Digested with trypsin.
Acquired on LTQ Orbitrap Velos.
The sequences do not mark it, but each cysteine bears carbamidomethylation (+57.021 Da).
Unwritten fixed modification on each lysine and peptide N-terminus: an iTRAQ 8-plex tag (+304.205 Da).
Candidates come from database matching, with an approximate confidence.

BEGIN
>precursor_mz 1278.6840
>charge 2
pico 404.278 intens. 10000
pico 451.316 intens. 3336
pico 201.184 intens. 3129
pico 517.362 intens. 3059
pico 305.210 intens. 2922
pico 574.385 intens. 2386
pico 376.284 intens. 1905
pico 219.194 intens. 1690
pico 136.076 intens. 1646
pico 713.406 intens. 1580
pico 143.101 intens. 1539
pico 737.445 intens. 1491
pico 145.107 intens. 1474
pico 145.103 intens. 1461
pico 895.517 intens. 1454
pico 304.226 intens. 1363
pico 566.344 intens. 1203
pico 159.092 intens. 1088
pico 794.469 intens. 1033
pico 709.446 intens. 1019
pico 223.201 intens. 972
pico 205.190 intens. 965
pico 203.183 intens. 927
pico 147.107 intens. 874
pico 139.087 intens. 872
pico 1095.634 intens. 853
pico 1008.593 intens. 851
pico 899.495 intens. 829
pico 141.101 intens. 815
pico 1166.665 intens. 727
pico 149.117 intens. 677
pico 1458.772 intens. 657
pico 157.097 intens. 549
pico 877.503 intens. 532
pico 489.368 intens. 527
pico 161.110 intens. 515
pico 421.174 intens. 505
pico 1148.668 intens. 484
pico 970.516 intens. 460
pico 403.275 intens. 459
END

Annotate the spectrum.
[(451.316, "y1"), (566.344, "y2"), (713.406, "y3"), (899.495, "y4"), (970.516, "y5"), (404.278, "b1"), (517.362, "b2"), (574.385, "b3"), (737.445, "b4"), (794.469, "b5"), (895.517, "b6"), (1008.593, "b7"), (1095.634, "b8"), (1166.665, "b9"), (1458.772, "b11"), (877.503, "b6-H2O"), (1148.668, "b9-H2O"), (376.284, "a1"), (489.368, "a2"), (136.076, "immonium Y"), (159.092, "immonium W"), (305.210, "tag ion")]

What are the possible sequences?
VLGYGTLSAYEQAWFDK
Reliability: very strong

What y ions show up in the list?
y1, y2, y3, y4 and y5.

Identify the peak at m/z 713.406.
What appears at m/z 713.406 is y3, namely the last 3 residues (FDK), charge 1+.